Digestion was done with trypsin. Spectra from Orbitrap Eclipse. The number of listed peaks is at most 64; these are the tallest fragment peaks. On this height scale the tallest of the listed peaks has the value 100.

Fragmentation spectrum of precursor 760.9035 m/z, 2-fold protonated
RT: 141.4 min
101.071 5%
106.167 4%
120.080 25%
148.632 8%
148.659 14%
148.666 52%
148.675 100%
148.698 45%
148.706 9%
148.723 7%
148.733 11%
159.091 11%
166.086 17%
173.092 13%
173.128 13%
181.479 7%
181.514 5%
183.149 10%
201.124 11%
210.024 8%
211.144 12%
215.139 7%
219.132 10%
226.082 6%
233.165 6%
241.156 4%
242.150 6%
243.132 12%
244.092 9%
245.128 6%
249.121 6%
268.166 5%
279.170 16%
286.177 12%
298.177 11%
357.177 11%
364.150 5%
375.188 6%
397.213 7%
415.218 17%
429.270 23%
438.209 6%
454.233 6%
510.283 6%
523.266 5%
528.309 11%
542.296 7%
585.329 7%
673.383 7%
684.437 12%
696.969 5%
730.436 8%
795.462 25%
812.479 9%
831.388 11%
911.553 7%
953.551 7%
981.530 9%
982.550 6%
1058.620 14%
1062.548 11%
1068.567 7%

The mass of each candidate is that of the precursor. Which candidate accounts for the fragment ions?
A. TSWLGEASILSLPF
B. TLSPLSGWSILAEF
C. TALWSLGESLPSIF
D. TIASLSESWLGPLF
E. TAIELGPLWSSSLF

E, namely TAIELGPLWSSSLF.

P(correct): 99%
What each peak is:
  795.462 b8
  120.080 imm F
  166.086 y1
  415.218 b4
  279.170 y2
  173.092 b2
  286.177 b3
  159.091 imm W
  528.309 b5
  981.530 b9
  397.213 b4-H2O
  1068.567 b10
  585.329 b6
  375.188 int(SSSL)
  510.283 b5-H2O
  268.166 b3-H2O